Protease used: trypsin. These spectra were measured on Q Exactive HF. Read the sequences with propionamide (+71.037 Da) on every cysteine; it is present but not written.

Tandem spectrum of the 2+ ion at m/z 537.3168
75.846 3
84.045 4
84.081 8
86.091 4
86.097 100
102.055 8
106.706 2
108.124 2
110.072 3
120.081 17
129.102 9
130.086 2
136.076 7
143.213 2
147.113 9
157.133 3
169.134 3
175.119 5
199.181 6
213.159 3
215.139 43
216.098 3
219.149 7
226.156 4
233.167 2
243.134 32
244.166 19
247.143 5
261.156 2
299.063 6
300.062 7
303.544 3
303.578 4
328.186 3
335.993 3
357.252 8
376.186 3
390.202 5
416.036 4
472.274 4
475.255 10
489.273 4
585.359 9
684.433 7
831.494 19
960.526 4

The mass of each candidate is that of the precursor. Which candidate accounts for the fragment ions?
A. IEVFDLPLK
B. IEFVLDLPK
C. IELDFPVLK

Which one? B, IEFVLDLPK.

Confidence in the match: 99%
Fragment annotation: 86.097: immonium L/I; 215.139: a2; 243.134: b2; 831.494: y7; 244.166: y2; 120.081: immonium F; 475.255: internal FVLD; 147.113: y1; 585.359: y5; 129.102: y1-H2O; 357.252: y3; 84.081: immonium K-NH3; 102.055: immonium E; 219.149: internal FV-CO; 684.433: y6; 390.202: b3; 247.143: internal FV; 84.045: immonium E-H2O; 472.274: y4; 226.156: y2-H2O; 960.526: y8; 489.273: b4; 376.186: internal EFV; 328.186: internal VLD; 213.159: internal VL; 130.086: y1-NH3